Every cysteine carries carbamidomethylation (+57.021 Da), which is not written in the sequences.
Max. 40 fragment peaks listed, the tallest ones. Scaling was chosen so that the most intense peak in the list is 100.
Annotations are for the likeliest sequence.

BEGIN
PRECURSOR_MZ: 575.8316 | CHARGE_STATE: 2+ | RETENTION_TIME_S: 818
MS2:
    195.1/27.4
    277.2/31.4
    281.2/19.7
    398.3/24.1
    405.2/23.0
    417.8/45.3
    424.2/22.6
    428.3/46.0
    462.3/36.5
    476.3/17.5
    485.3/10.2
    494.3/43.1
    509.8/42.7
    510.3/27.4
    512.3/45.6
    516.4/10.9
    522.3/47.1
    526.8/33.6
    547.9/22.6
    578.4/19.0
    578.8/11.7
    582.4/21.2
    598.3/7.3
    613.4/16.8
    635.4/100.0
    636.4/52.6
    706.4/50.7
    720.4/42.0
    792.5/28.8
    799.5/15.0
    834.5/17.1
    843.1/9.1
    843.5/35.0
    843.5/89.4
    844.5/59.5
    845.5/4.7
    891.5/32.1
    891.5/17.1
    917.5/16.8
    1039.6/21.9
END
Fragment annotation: b6 (635.4), y8 (843.5), y8 M+1 (844.5), b6 M+1 (636.4), b7 (706.4), b5 (522.3), y4-NH3 (428.3), b8²⁺ (417.8), b2 (195.1), b4-H2O (405.2), b8 (834.5), y5 (516.4)
Potential peptides:
  GHIDVLAQAVK: 0.99
Mods: none | Elemental formula: C51H87N15O15 | Precursor error: -1.7 ppm | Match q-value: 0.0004 | Protein match: Flavoprotein-like protein YCP4 (YCP4, P25349) | Measured neutral mass: 1149.649 Da

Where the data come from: The sample material stems from Saccharomyces cerevisiae. Label-free proteomics of vacuoles isolated from wild-type and vps35Δ (retromer-deficient) Saccharomyces cerevisiae BY4741 cells harvested at stationary phase. The aim is to identify retromer cargoes that accumulate on vacuoles when retromer fails and that promote vacuolar membrane curvature linked to lipid droplet degradation. The sample: strain: BY4741; material: isolated vacuoles; genotype: wild type; time: stationary phase. The proteins had been digested by trypsin. Fragment masses are of low resolution, good to about 0.5 m/z.